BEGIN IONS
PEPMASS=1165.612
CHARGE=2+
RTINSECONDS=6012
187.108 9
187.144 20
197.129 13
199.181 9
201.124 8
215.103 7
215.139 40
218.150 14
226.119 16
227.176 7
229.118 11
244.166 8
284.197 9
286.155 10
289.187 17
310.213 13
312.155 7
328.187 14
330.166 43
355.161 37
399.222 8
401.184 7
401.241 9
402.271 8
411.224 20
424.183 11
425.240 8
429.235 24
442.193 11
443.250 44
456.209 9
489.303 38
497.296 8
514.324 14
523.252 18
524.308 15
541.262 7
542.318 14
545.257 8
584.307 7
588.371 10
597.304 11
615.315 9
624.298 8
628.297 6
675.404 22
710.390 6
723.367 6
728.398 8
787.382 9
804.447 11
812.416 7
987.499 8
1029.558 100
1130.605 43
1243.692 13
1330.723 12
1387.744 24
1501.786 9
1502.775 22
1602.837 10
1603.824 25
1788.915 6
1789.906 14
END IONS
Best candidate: LTLDVWTNGSITPQESVSLAAK [confident]
Chemical formula: C103H168N26O35
Share of listed intensity explained: 78%
Bonds covered: 17 of 21
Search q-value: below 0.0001
From protein: DNA-directed RNA polymerase subunit alpha (rpoA, P66705)
Protein's organism: Staphylococcus aureus
Residues the ladder does not order: L1-T2, L3-D4, P13-Q14, A21-K22
Matched peaks: internal SV at 187.108; a_2 at 187.144; b_2-H2O at 197.129; y_2-NH3 at 201.124; internal DV at 215.103; b_2 at 215.139; y_2 at 218.150; internal PQ at 226.119; internal LD at 229.118; internal VW at 286.155; y_3 at 289.187; b_3-H2O at 310.213; internal TLD-H2O at 312.155; internal LDV at 328.187; internal TLD at 330.166; internal PQE at 355.161; internal SITP at 399.222; internal DVW at 401.184; y_4 at 402.271; b_4-H2O at 425.240; internal TLDV at 429.235; internal PQES at 442.193; b_4 at 443.250; internal TPQE at 456.209; y_5 at 489.303; a_5 at 514.324; b_5-H2O at 524.308; internal PQESV at 541.262; b_5 at 542.318; y_6 at 588.371; internal PQESVS at 628.297; y_7 at 675.404; b_6-H2O at 710.390; b_6 at 728.398; y_8 at 804.447; y_10 at 1029.558; y_11 at 1130.605; y_12 at 1243.692; y_13 at 1330.723; y_14 at 1387.744; y_15 at 1501.786; y_16 at 1602.837; y_17 at 1788.915; y_17 isotope at 1789.906

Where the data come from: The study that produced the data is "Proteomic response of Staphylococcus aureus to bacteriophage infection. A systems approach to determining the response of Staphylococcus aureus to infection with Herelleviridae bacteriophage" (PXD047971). Species sampled: Staphylococcus aureus. Sample conditions: strain: SA191REV (sequence type 239); material: cells; medium: LB. Digestion of the proteins employed trypsin. Acquisition was done on Q Exactive HF.